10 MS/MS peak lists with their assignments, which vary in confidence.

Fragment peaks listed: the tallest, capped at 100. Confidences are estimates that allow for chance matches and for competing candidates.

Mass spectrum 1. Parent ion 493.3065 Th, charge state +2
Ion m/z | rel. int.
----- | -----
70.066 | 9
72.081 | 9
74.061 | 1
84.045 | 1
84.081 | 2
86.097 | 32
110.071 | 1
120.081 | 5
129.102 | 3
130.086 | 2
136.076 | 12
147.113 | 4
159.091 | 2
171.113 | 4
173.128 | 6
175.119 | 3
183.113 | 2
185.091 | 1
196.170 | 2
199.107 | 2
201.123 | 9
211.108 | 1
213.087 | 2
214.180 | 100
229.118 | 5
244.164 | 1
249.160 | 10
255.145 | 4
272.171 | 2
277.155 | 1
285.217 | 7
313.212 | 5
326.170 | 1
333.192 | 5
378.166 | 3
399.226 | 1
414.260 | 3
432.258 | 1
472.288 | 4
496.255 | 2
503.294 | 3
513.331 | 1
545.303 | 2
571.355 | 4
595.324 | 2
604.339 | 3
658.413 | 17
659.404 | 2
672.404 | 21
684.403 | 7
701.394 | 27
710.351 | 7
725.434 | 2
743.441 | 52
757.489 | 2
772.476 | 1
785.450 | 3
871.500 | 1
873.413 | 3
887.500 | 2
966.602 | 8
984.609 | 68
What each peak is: immonium P 70.07, immonium L/I 86.10, y1 175.12, y2-NH3 255.15, y2 272.17, a2 285.22, b2 313.21, y4 472.29, b4 513.33, y6 672.40, parent 984.61
Peptide: RRSLSLPR via the M+1 peak (confidence 0.45)

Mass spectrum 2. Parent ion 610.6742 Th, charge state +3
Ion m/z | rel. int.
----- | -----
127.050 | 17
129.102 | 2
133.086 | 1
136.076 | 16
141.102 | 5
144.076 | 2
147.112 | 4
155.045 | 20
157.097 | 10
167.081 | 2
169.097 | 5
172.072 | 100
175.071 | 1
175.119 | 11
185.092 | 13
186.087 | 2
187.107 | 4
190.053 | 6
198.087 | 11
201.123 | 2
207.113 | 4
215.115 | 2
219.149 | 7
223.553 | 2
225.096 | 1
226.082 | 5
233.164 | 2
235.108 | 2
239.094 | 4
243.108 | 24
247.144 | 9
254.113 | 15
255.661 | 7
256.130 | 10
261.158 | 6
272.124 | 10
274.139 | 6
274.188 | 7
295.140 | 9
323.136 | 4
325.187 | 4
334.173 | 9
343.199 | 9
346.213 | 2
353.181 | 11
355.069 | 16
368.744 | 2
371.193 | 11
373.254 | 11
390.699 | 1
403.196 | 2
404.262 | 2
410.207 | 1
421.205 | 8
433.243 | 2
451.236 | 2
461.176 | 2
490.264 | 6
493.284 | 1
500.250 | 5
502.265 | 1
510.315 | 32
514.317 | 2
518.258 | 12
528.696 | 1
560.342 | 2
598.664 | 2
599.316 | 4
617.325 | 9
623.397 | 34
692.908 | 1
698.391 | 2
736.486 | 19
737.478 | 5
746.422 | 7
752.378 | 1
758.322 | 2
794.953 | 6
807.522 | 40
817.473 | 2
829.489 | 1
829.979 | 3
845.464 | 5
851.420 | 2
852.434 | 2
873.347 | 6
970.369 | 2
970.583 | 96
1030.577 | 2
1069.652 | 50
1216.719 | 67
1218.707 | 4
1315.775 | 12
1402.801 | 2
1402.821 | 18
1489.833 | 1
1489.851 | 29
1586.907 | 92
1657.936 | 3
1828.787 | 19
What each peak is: immonium Y 136.08, int AP-CO 141.10, a2 144.08, b2-NH3 155.05, int PS-CO 157.10, int PS-H2O 167.08, int AP 169.10, b2 172.07, int SS 175.07, y1 175.12, int PS 185.09, int NA 186.09, int SV 187.11, int YA-CO 207.11, a3 215.12, int VF-CO 219.15, b3-H2O 225.10, b3-NH3 226.08, int YA 235.11, b3 243.11, int VF 247.14, int PSS-H2O 254.11, y4(2+) 255.66, int APS 256.13, int PSS 272.12, int SSV 274.14, y2 274.19, b4-NH3 323.14, int SVF 334.17, int VFV 346.21, y6(2+) 368.74, int PSSV 371.19, y3 373.25, y7(2+) 404.26, int FVY 410.21, int SSVF 421.21, int SVFV 433.24, y4-NH3 493.28, y4 510.32, int PSSVF 518.26, int PSSVFV 617.33, y5 623.40, y12-H2O(2+) 692.91, y6 736.49, y7 807.52, y8 970.58, y9 1069.65, y10 1216.72, y12 1402.82, y13 1489.85, y14 1586.91, y15 1657.94
Peptide: GNAPSSVFVYALLHVVR via the M+1 peak (confidence 0.99)

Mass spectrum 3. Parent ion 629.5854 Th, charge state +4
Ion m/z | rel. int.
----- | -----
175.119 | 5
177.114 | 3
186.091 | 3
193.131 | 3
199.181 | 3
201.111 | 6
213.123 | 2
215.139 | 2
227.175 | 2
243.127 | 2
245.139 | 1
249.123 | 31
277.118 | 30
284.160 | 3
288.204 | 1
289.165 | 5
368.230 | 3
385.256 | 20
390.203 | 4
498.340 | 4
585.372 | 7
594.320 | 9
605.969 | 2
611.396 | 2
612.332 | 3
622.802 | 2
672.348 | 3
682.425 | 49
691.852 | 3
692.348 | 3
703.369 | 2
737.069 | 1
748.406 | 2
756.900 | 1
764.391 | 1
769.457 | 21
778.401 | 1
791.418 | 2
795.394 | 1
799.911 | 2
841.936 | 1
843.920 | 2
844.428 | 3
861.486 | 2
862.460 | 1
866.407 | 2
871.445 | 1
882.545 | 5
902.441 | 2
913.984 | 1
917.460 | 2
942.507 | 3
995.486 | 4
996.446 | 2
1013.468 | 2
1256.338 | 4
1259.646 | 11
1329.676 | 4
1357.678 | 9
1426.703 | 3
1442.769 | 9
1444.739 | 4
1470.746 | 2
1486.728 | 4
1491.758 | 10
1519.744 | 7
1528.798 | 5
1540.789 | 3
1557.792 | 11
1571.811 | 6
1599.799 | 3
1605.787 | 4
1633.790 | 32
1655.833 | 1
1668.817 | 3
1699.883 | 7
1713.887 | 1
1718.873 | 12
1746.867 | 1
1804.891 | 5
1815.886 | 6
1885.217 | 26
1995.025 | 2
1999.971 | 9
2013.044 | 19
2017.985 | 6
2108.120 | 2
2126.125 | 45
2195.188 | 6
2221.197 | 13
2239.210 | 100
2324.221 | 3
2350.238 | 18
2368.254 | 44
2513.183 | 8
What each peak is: no ion series assigned
Peptide: no peptide assigned

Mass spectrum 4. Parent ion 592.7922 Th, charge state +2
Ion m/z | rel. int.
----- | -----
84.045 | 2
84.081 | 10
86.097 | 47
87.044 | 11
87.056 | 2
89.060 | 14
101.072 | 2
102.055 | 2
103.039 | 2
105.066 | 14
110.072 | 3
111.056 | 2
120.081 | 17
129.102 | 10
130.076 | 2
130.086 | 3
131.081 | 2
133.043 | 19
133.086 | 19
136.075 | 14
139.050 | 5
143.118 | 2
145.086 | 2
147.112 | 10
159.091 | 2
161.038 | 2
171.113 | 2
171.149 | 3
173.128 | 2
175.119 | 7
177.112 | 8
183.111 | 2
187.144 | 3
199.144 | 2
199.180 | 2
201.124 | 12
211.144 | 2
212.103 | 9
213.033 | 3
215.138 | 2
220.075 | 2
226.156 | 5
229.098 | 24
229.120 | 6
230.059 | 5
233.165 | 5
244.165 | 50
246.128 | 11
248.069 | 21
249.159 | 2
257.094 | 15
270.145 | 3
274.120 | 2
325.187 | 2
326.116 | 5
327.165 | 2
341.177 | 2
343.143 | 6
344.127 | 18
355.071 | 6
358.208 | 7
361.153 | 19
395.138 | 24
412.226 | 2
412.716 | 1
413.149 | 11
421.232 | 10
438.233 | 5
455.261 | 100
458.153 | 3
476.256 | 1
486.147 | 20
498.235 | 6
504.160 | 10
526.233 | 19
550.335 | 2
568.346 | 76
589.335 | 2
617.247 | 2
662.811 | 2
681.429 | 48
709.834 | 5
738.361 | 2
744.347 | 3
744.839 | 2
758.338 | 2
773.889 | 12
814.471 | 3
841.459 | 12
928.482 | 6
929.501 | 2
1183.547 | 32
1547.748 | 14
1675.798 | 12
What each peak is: immonium K-NH3 84.08, immonium L/I 86.10, immonium N 87.06, y1-H2O 129.10, y1-NH3 130.09, immonium C(cam) 133.04, y1 147.11, int IS-CO 173.13, int IS-H2O 183.11, int IS 201.12, int LP 211.14, int PN 212.10, int SC[Carbamidomethyl]-CO 220.08, y2-H2O 226.16, a2 229.10, int SC[Carbamidomethyl]-H2O 230.06, y2 244.17, int C[Carbamidomethyl]I-CO 246.13, int SC[Carbamidomethyl] 248.07, b2 257.09, int C[Carbamidomethyl]I 274.12, int LPN 325.19, b3-H2O 326.12, y3-NH3 341.18, int ISC[Carbamidomethyl]-H2O 343.14, b3 344.13, y3 358.21, int ISC[Carbamidomethyl] 361.15, y7-NH3(2+) 412.72, y7(2+) 421.23, y4-NH3 438.23, y4 455.26, b4-H2O 486.15, b4 504.16, y5 568.35, b5 617.25, y6 681.43, y7 841.46, y8 928.48
Peptide: C[Pyro-carbamidomethyl]ISC[Carbamidomethyl]ILPNPK (confidence 0.75)

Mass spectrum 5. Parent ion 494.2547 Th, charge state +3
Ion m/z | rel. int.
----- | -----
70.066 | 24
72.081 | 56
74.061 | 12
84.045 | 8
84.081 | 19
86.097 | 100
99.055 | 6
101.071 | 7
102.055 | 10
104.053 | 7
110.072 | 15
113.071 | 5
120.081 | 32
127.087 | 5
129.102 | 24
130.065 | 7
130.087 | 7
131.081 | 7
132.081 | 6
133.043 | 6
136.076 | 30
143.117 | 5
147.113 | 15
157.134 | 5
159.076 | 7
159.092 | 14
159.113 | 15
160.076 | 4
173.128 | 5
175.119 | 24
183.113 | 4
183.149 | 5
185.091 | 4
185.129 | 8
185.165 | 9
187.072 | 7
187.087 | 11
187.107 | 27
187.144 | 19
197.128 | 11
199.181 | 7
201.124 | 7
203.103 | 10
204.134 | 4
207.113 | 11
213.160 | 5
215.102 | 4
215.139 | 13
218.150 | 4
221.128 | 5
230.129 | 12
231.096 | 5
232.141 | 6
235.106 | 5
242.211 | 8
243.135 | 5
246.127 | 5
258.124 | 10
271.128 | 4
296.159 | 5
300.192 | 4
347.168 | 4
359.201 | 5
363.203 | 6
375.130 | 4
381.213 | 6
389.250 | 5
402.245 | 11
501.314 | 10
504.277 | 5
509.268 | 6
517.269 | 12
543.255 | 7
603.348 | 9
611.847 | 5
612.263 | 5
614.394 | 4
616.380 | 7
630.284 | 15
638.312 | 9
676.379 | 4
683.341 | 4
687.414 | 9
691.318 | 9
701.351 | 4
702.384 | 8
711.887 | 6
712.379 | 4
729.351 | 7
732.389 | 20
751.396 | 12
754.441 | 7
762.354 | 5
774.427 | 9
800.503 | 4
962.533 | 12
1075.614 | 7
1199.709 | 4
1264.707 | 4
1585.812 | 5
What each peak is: immonium V 72.08, y1(2+) 74.06, immonium E-H2O 84.05, immonium K-NH3 84.08, immonium L/I 86.10, b2-NH3(2+) 99.06, immonium Q 101.07, immonium E 102.06, y1-H2O 129.10, y1-NH3 130.09, immonium Y 136.08, y1 147.11, y2-NH3 201.12, y2 218.15, int SVL 300.19, y3-H2O 363.20, y3 381.21, y4 509.27, b5 543.26, b6 630.28, y5 638.31, b7 729.35, y6 751.40
Peptide: GRDVDSVLEQYAK via the M+1 peak (confidence 0.98)

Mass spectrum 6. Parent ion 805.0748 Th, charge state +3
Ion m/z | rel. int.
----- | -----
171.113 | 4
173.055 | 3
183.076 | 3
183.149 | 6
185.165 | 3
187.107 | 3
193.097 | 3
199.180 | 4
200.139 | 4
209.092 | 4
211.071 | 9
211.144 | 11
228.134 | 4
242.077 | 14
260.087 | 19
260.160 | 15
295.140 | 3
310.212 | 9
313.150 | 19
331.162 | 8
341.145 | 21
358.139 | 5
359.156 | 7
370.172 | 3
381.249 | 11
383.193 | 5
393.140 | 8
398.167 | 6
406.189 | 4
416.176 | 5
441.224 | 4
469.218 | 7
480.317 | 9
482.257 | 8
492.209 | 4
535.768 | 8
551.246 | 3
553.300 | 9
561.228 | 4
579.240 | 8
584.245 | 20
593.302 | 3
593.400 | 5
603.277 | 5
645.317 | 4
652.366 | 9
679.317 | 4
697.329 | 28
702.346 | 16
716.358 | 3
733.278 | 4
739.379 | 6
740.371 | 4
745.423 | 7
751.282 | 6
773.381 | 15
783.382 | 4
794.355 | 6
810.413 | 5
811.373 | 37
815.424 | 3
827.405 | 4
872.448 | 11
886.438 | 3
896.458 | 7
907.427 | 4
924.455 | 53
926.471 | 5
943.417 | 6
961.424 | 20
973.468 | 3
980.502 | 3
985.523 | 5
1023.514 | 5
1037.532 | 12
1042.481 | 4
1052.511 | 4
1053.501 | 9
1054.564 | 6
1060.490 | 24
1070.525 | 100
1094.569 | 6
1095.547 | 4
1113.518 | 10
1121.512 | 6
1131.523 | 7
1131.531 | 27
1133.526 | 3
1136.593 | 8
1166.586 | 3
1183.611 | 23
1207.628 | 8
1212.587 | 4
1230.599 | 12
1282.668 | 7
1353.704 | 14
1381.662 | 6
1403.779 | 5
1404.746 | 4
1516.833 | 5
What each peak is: int VA 171.11, b2 173.06, int PL-CO 183.15, int SV 187.11, int IN-CO 200.14, int PL 211.14, int IN 228.13, b3-H2O 242.08, b3 260.09, y2 260.16, int PLV 310.21, a4 331.16, b4-H2O 341.15, b4 359.16, int PLVA 381.25, int GDPL 383.19, int GYGD 393.14, b5-H2O 398.17, b5 416.18, int PSFH 469.22, int PLVAV 480.32, y9(2+) 535.77, a6 551.25, b6-H2O 561.23, b6 579.24, int PSFHD 584.25, int PLVAVL 593.40, int PSFHDI 697.33, b8-H2O 733.28, y6 739.38, b8 751.28, y7 886.44, b10-H2O 943.42, b10 961.42, y8 973.47, b11-H2O 1042.48, y9-H2O 1052.51, y9-NH3 1053.50, b11 1060.49, y9 1070.53, b12-H2O 1113.52, b12 1131.53, y10-NH3 1166.59, y10 1183.61, b13-H2O 1212.59, b13 1230.60, y11 1282.67, y12 1353.70
Peptide: GDSVGYGDPLVAVLPSFHDINIQ (confidence 0.99)

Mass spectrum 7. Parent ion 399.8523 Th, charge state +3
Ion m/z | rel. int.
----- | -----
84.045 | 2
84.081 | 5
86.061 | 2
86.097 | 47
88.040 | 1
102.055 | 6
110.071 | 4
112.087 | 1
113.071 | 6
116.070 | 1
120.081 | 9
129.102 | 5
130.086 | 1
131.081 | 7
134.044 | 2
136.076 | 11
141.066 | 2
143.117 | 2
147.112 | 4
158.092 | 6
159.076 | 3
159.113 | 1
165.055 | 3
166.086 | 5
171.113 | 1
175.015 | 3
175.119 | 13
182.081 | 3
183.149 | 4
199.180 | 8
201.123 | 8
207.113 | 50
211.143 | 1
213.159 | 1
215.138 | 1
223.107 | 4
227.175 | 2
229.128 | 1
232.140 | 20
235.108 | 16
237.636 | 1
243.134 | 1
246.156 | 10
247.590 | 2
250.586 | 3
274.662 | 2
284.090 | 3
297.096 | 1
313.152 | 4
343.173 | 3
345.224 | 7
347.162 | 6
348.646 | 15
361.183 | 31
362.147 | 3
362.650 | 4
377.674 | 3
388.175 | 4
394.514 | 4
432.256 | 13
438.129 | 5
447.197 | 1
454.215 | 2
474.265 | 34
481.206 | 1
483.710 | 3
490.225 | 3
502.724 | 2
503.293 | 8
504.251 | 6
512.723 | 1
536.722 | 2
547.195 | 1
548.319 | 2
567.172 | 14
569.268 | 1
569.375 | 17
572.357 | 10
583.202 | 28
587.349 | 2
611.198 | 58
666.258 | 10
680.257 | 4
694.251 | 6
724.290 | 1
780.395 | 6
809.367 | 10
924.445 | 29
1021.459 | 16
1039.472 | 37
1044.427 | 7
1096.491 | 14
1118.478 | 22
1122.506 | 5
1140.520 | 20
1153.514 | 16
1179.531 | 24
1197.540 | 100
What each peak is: immonium E-H2O 84.05, immonium L/I 86.10, immonium D 88.04, immonium E 102.06, immonium R-NH3 112.09, a2 131.08, b2-H2O 141.07, y1-NH3 158.09, b2 159.08, y1 175.12, y2 232.14, y4(2+) 237.64, y3-H2O 343.17, y9(3+) 347.16, y3 361.18, y6(2+) 377.67, y8-NH3(2+) 454.22, y4 474.27, a6 583.20, y5 587.35, b6 611.20, y8 924.45, y9-H2O 1021.46, y9 1039.47, y10-H2O 1122.51, y10 1140.52, parent 1197.54
Peptide: GTDAVEILEGR + a calcium ion in place of two protons (+37.947 Da) (site open) (confidence 0.90)

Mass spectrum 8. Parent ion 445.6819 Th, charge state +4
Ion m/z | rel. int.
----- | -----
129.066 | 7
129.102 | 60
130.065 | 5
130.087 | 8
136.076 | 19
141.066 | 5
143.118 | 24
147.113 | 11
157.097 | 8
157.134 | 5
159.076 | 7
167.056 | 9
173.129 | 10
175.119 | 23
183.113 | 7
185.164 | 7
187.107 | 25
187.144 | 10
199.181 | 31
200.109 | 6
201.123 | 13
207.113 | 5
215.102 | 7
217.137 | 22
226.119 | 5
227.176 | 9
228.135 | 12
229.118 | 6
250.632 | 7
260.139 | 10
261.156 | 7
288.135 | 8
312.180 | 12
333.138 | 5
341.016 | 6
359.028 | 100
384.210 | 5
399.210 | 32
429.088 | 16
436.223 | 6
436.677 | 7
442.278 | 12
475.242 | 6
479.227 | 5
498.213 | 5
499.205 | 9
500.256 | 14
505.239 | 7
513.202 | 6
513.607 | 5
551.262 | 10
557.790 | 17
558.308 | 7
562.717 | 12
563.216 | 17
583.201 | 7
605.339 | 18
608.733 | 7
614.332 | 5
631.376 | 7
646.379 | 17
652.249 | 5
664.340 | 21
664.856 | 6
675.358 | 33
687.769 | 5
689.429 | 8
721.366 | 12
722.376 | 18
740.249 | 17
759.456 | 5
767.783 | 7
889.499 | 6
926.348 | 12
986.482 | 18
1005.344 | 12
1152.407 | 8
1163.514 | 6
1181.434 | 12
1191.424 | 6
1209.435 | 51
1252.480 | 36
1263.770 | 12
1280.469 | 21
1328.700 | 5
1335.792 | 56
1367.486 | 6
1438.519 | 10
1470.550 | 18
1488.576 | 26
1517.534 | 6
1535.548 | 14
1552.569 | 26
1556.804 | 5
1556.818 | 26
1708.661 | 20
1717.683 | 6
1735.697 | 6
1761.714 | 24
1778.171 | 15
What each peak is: b2 129.07, y1-H2O 129.10, y1-NH3 130.09, y1 147.11, b3 228.14, y2 261.16, y4 479.23, b6 500.26, b8 740.25, y13-H2O(2+) 767.78, b9 926.35, y10 1280.47, y11 1367.49, y12 1438.52, y13-CH4SO 1488.58, y13-NH3 1535.55, y13 1552.57, y15 1708.66
Peptide: AGVNASSDWVM[Oxidation]ESMNK with a potassium ion in place of a proton (+37.956 Da) (unlocalised) (confidence 0.40)

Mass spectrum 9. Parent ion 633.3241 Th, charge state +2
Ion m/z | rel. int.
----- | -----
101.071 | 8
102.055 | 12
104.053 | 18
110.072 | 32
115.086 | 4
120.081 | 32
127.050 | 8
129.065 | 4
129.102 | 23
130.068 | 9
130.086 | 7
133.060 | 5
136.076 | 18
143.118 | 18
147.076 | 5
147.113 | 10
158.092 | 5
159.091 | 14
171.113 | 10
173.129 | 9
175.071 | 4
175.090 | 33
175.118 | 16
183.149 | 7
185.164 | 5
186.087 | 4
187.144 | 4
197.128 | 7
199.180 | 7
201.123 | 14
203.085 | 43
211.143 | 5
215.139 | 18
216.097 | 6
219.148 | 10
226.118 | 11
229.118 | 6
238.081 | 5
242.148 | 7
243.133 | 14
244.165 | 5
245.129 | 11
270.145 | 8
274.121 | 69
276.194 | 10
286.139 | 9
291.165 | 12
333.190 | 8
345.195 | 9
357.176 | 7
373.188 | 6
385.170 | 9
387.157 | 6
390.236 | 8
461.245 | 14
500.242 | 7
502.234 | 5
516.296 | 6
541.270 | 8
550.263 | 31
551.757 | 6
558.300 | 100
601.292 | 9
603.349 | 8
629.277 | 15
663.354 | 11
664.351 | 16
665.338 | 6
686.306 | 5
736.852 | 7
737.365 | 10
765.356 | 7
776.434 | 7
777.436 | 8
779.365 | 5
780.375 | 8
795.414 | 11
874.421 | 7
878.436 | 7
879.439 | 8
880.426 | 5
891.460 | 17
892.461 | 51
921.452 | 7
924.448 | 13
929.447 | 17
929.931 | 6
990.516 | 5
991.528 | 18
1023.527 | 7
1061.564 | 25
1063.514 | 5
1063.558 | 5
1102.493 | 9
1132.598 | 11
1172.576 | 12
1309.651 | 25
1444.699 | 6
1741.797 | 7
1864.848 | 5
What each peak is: immonium M 104.05, y1-H2O 129.10, y1-NH3 130.09, y1 147.11, a2 175.09, b2 203.09, int AAV 242.15, b3 274.12, int AVD 286.14, y3 291.17, a4 345.20, int AAVD 357.18, b4 373.19, y4 390.24, int DILC[Carbamidomethyl] 502.23, y5 550.26, y11-NH3(2+) 558.30, b6 601.29, y6 663.35, y7 776.43, y7+i 777.44, b8 874.42, y8 891.46, y8+i 892.46, y9 990.52, y9+i 991.53, y10 1061.56, y11 1132.60
Peptide: MAAVDILC[Carbamidomethyl]VGSK via the M+2 peak (confidence 0.99)

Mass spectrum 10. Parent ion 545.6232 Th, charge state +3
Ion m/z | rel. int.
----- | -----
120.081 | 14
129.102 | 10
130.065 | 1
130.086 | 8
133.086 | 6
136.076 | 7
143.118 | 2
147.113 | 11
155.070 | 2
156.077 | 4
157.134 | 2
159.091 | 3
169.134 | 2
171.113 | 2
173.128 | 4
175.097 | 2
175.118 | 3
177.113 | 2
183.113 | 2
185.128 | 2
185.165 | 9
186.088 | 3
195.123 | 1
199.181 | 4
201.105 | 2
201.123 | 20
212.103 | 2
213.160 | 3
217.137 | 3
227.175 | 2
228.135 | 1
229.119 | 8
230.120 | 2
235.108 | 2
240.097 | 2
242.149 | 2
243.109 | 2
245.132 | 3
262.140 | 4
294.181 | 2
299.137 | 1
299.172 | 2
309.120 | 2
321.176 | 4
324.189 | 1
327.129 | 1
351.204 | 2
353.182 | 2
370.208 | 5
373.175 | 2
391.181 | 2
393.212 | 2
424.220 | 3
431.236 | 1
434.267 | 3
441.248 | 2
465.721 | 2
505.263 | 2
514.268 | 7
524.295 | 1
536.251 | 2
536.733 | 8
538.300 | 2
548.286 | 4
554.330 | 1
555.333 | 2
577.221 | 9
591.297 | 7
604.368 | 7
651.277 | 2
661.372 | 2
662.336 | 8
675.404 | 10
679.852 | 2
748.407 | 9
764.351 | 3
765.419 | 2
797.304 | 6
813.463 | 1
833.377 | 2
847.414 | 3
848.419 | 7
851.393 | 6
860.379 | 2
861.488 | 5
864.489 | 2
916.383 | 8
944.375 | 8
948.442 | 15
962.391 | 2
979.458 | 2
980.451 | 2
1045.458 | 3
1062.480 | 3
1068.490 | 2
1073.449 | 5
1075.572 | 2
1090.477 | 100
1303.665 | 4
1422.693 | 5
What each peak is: y1-H2O 129.10, y1-NH3 130.09, y1 147.11, a2 217.14, b2 245.13, y3 321.18, b4 431.24, y4 434.27, y6 604.37, y7 675.40, b8 860.38, y11 1075.57
Peptide: IMVSQADDVAGIISSK via the M+1 peak (confidence 0.90)

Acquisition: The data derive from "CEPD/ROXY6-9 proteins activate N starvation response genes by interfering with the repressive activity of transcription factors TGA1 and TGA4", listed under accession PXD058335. Species of origin: Arabidopsis thaliana. Protein digestion was performed with trypsin. Instrument for these spectra: Q Exactive HF. The peak lists were processed by MaxQuant, which moves fragments of known charge to their 1+ m/z.